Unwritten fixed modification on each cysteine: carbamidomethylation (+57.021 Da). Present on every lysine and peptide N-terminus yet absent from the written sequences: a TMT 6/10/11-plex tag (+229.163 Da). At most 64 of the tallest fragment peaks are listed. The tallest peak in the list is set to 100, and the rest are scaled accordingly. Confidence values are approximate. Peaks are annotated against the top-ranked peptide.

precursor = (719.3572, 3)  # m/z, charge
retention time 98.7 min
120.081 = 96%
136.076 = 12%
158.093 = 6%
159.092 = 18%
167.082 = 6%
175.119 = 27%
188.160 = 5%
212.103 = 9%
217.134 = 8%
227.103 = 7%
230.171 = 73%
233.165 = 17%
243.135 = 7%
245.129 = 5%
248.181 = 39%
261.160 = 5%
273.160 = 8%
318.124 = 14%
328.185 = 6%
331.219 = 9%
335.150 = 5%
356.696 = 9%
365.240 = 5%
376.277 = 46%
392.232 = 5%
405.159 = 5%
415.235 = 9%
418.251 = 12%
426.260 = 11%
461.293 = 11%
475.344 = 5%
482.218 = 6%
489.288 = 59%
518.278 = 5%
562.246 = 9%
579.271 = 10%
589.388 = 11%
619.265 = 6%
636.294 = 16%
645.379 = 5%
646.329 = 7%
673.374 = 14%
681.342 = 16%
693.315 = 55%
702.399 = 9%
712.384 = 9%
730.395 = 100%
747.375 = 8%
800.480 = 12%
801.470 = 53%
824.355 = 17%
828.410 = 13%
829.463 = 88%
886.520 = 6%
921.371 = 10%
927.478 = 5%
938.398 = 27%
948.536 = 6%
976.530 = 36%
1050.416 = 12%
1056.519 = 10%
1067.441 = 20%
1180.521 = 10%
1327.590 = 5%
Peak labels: 120.081 is imm(F), 158.093 is y(1)-NH3, 175.119 is y(1), 212.103 is GGP internal, 217.134 is PF-CO internal, 230.171 is cleaved tag, 233.165 is FL-CO internal, 243.135 is LE internal, 245.129 is PF internal, 261.160 is FL internal, 318.124 is y(2)-NH3, 331.219 is b(1), 335.150 is y(2), 405.159 is PFC internal, 418.251 is b(2), 461.293 is a(3), 482.218 is y(3), 489.288 is b(3), 562.246 is y(4)-NH3, 579.271 is y(4), 619.265 is y(5)-NH3, 636.294 is y(5), 645.379 is a(5), 673.374 is b(5), 693.315 is y(6), 702.399 is a(6), 712.384 is b(6)-H2O, 730.395 is b(6), 801.470 is a(7), 824.355 is y(7), 829.463 is b(7), 921.371 is y(8)-NH3, 938.398 is y(8), 948.536 is a(8), 976.530 is b(8), 1050.416 is y(9)-NH3, 1067.441 is y(9), 1180.521 is y(10), 1327.590 is y(11)
Ranking: {"TSAPSGVFLENMGGPFCR": "99%"}
Modified residues: only the fixed ones
Calculated monoisotopic mass: 2155.0393 Da
Mass error: +4.8 ppm
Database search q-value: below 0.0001
Residues the ladder does not order: P4-S5

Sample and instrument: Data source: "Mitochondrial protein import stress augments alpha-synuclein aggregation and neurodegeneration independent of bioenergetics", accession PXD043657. The sample under study is from Mus musculus. Sample details: material: spinal cord, Triton X-100 insoluble fraction; extract: 0.5% Triton X-100 insoluble fraction. The proteins had been digested by trypsin. Instrument used: Orbitrap Fusion Lumos.